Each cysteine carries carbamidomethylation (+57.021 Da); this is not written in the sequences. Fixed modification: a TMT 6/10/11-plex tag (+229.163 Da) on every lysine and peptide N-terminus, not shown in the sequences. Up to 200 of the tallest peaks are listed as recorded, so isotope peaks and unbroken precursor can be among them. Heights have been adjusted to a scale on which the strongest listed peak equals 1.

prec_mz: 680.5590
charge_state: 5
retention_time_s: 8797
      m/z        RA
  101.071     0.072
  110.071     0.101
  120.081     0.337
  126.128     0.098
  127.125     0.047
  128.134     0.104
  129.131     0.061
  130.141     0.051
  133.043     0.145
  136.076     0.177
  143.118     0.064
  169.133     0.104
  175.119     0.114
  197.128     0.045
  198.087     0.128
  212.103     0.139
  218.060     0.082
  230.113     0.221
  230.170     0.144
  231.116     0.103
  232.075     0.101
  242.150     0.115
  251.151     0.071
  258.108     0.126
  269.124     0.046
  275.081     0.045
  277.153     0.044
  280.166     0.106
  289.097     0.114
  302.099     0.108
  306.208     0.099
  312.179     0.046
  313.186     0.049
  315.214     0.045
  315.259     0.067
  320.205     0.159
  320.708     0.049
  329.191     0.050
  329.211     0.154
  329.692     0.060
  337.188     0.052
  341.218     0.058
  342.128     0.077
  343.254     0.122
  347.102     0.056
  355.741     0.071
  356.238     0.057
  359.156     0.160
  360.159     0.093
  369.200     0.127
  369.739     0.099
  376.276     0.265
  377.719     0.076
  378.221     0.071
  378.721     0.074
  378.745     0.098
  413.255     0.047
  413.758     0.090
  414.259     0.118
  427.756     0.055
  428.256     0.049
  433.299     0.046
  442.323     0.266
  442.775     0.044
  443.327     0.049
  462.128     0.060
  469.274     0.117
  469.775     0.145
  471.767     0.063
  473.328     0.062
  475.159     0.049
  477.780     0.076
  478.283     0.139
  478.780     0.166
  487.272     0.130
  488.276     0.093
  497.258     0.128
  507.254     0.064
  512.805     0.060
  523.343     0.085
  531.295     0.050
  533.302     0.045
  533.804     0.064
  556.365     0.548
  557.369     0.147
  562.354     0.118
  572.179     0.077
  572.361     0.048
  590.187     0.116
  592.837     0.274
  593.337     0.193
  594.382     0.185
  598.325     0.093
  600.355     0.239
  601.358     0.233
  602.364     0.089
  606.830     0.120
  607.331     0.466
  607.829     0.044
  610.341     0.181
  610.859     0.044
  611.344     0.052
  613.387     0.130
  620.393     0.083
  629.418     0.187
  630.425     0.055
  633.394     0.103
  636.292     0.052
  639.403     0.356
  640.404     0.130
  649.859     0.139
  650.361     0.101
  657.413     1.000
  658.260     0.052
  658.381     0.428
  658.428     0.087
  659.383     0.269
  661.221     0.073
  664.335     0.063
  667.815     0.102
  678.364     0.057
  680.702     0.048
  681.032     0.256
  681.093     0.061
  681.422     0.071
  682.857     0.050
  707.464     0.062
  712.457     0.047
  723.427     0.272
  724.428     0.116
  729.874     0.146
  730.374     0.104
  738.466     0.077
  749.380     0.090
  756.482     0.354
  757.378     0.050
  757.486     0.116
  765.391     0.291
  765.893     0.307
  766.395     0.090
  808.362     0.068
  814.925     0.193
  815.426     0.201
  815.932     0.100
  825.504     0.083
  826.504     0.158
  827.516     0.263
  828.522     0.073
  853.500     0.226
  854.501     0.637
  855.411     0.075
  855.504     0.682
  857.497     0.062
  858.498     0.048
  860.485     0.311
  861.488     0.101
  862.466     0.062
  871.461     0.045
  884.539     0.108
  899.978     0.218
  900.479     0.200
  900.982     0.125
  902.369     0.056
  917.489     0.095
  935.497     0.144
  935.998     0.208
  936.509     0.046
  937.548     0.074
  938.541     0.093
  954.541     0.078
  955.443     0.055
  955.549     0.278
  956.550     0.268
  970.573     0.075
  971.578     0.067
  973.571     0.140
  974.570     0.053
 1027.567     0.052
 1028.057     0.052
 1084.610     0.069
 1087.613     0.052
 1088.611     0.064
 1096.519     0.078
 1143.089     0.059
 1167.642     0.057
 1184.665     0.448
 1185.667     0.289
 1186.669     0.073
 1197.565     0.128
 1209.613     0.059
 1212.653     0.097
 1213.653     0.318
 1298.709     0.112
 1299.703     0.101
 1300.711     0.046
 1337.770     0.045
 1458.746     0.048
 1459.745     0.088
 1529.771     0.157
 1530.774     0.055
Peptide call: LVNTVAGCADDALAGLVACNPNLHLLQGHR (prob. 99%)
Modified residues: only the fixed ones
Formula: C142[13C]4H241N44[15N]O44S2
Monoisotopic mass: 3397.7550 Da
Matched intensity: 46%
Bonds covered: 25 of 29
Protein: Triokinase/FMN cyclase (TKFC, A0ABI8AB51)
Location: 6-35
Protein's organism: Felis catus
Ions assigned:
- 101.071: imm. Q
- 110.071: imm. H
- 126.128: tag reporter
- 127.125: tag reporter
- 128.134: tag reporter
- 129.131: tag reporter
- 130.141: tag reporter
- 133.043: imm. C(cam)
- 175.119: y1
- 230.170: whole tag
- 242.150: LAG internal
- 289.097: AGC internal
- 302.099: ADD internal
- 312.179: y2
- 313.186: ALAG internal
- 315.259: a1
- 341.218: AGLV internal
- 343.254: b1
- 347.102: CAD internal
- 369.200: y3
- 442.323: b2
- 443.327: b2 M+1
- 462.128: CADD internal
- 478.780: y8-NH3²⁺
- 497.258: y4
- 556.365: b3
- 557.369: b3 M+1
- 592.837: y10²⁺
- 593.337: y10²⁺ M+1
- 610.341: y5
- 611.344: y5 M+1
- 629.418: a4
- 630.425: a4 M+1
- 639.403: b4-H2O
- 640.404: b4-H2O M+1
- 649.859: y11²⁺
- 650.361: y11²⁺ M+1
- 657.413: b4
- 723.427: y6
- 724.428: y6 M+1
- 729.874: y12²⁺
- 730.374: y12²⁺ M+1
- 738.466: b5-H2O
- 756.482: b5
- 757.486: b5 M+1
- 765.391: y13²⁺
- 765.893: y13²⁺ M+1
- 766.395: y13²⁺ M+2
- 814.925: y14²⁺
- 815.426: y14²⁺ M+1
- 815.932: y14²⁺ M+2
- 827.516: b6
- 828.522: b6 M+1
- 860.485: y7
- 861.488: y7 M+1
- 871.461: y15²⁺
- 884.539: b7
- 899.978: y16²⁺
- 900.479: y16²⁺ M+1
- 900.982: y16²⁺ M+2
- 935.497: y17²⁺
- 935.998: y17²⁺ M+1
- 973.571: y8
- 974.570: y8 M+1
- 1027.567: y19²⁺
- 1087.613: y9
- 1088.611: y9 M+1
- 1167.642: y10-NH3
- 1184.665: y10
- 1185.667: y10 M+1
- 1186.669: y10 M+2
- 1298.709: y11
- 1299.703: y11 M+1
- 1300.711: y11 M+2
- 1458.746: y12
- 1529.771: b13
- 1530.774: b13 M+1

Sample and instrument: The sample is from Felis catus. Proteolysis: trypsin. Instrument for these spectra: Orbitrap Fusion Lumos.